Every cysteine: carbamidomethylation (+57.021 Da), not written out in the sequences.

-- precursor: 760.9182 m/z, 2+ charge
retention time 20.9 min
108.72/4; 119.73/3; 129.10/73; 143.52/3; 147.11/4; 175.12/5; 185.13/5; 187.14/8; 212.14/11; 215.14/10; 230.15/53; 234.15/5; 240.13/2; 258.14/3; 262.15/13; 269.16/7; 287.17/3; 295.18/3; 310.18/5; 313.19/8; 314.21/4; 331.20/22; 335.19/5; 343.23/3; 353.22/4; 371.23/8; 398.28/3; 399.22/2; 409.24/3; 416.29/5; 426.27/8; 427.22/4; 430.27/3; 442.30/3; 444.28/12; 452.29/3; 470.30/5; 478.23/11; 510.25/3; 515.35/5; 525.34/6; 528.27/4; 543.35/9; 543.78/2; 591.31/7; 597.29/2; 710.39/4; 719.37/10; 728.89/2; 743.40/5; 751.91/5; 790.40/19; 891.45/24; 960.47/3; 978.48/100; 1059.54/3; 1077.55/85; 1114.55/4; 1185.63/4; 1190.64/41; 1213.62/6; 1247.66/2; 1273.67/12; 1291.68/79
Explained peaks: y1 = 175.12, y2 = 262.15, y4 = 478.23, y5 = 591.31, y6 = 719.37, y7 = 790.40, y8 = 891.45, y9 = 978.48, y10 = 1077.55, y11 = 1190.64, y12 = 1291.68, y13^2 = 710.39, b2 = 230.15, b3 = 331.20, b4 = 444.28, b5 = 543.35, y9-H2O = 960.47, y10-H2O = 1059.54, y12-H2O = 1273.67, b2-H2O = 212.14, b3-H2O = 313.19, b4-H2O = 426.27, b5-H2O = 525.34, a4 = 416.29, a5 = 515.35, precursor-H2O^2 = 751.91, int(TI-CO) = 187.14, int(TI) = 215.14, int(TIV) = 314.21, int(KTI) = 343.23, int(KTIV) = 442.30
Candidates:
1. TKTIVSTAQISESR (confidence 99%)
Chemical formula: C63H113N19O24
Calculated monoisotopic mass: 1519.8206 Da
Precursor error: +0.8 ppm
Bonds covered: 12 of 13
Protein match: Titin (TTN, Q8WZ42)
Location: 204-217
Observed mass: 1519.822 Da
Order not fixed by the main ion series: S11-E12

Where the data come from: Sampled organism(s): Homo sapiens. Experimental condition: material: right atrium biopsy; clinical group: mitral valve regurgitation; fraction: 7. Proteolysis: trypsin. How were the spectra acquired? On Q Exactive, using HCD.